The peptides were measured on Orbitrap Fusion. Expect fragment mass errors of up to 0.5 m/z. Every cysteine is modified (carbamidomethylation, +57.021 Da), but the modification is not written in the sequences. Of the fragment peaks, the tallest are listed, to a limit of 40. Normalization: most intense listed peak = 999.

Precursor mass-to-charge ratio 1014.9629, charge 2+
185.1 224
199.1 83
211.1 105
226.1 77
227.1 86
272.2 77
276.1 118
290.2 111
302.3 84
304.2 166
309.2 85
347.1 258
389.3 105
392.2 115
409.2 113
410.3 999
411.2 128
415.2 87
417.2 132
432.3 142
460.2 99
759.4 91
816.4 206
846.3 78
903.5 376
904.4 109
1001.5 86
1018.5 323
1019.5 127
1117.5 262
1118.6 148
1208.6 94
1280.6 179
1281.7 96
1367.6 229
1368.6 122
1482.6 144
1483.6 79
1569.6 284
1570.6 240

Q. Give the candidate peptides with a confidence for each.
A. AAFGISDSYVDGSSFDPQR[Label:13C(6)15N(4)]
Probability: 99%

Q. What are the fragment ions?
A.
185.1,y1
410.3,y3
759.4,y6
846.3,y7
903.5,y8
1018.5,y9
1117.5,y10
1280.6,y11
1367.6,y12
1482.6,y13
1569.6,y14
290.2,b3
347.1,b4
460.2,b5
392.2,y3-18
272.2,b3-18
432.3,a5
411.2,y3 13C
904.4,y8 13C
1019.5,y9 13C
1118.6,y10 13C
1281.7,y11 13C
1368.6,y12 13C
1483.6,y13 13C
1570.6,y14 13C

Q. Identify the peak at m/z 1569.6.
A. That peak, m/z 1569.6, is y14: the last 14 residues (SDSYVDGSSFDPQR), charge 1+.

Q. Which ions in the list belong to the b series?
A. b3, b4 and b5.